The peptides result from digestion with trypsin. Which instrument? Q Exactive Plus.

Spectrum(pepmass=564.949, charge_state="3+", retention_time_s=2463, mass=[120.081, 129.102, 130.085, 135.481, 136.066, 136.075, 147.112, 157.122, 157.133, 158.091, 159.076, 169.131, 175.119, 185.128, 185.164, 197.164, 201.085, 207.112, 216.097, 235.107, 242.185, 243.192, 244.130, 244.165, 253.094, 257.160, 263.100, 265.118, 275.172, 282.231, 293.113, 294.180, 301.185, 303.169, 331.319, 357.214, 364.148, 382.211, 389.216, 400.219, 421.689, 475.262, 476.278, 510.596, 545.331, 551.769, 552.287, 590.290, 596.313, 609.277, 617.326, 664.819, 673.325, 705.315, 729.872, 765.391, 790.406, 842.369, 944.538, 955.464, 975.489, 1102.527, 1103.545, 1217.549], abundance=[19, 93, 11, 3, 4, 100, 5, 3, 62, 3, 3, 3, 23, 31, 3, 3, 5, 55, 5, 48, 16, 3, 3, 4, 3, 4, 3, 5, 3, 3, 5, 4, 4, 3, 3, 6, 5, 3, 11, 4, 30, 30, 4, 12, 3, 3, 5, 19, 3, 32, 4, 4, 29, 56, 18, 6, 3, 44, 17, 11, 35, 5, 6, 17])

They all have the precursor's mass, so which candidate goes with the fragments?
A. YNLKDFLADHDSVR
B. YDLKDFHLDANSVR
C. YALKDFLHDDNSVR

Choice C (YALKDFLHDDNSVR). The b and y ion matches total 2 for A, 3 for B and 18 for C.

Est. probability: 0.99
Fragment annotation:
* 175.119 = y1
* 475.262 = y4
* 590.290 = y5
* 705.315 = y6
* 842.369 = y7
* 421.689 = y7++
* 955.464 = y8
* 1102.527 = y9
* 551.769 = y9++
* 1217.549 = y10
* 609.277 = y10++
* 673.325 = y11++
* 729.872 = y12++
* 765.391 = y13++
* 510.596 = y13+++
* 235.107 = b2
* 476.278 = b4
* 1103.545 = b9
* 552.287 = b9++
* 158.091 = y1-NH3
* 257.160 = y2-NH3
* 664.819 = y11-NH3++
* 207.112 = a2
* 157.133 = internal AL-CO
* 185.128 = internal AL
* 242.185 = internal LK
* 244.130 = internal KD
* 253.094 = internal HD
* 263.100 = internal DF
* 357.214 = internal LKD
* 120.081 = imm(F)
* 136.075 = imm(Y)